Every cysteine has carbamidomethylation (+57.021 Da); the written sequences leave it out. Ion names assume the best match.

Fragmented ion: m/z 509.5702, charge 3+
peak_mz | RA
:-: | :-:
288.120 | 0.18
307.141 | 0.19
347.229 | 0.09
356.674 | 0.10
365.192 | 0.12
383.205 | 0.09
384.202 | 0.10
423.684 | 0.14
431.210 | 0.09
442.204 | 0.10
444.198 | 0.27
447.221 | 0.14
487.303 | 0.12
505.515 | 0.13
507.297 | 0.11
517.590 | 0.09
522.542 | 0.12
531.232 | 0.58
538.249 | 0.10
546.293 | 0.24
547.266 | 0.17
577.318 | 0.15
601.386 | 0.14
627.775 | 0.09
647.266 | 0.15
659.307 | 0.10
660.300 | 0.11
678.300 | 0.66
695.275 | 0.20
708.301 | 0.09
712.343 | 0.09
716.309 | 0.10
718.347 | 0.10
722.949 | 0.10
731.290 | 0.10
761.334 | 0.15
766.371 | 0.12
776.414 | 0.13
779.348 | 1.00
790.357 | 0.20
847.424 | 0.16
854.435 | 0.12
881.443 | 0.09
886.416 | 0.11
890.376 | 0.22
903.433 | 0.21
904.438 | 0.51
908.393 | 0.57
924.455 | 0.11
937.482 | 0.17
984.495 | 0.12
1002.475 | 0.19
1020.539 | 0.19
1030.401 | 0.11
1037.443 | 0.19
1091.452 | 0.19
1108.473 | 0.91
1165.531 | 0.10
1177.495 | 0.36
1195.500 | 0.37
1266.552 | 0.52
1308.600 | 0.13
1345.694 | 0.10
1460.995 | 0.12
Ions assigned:
ion	m/z
y2	307.141
y3	444.198
y4	531.232
y5	678.300
y6	779.348
y7	908.393
y8	1037.443
y9	1108.473
y10	1195.500
y11	1266.552
y5-H2O	660.300
y6-H2O	761.334
y7-H2O	890.376
y9-NH3	1091.452
y10-H2O	1177.495
SAE internal	288.120
Peptide candidates:
- LFASAEETFSHCK, probability 99%
Mods: only the fixed ones
Formula: C67H99N17O22S
Calculated monoisotopic mass: 1525.6871 Da
Mass error: +1.1 ppm
Matched intensity: 50%
Bonds covered: 10 of 12
Protein's organism: Mus musculus

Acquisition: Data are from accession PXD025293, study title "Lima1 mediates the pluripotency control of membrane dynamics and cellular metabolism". Sample: Mus musculus. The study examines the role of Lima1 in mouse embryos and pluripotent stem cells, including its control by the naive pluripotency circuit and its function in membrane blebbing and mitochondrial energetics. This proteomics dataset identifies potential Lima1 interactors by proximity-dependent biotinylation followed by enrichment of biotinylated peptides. Conditions of this sample: treatment: proximity-dependent biotinylation of Lima1 interactors; extract: anti-biotin antibody enrichment of biotinylated peptides. enzyme=trypsin. Instrument of acquisition: timsTOF Pro. The peak lists were processed by MaxQuant, which moves fragments of known charge to their 1+ m/z.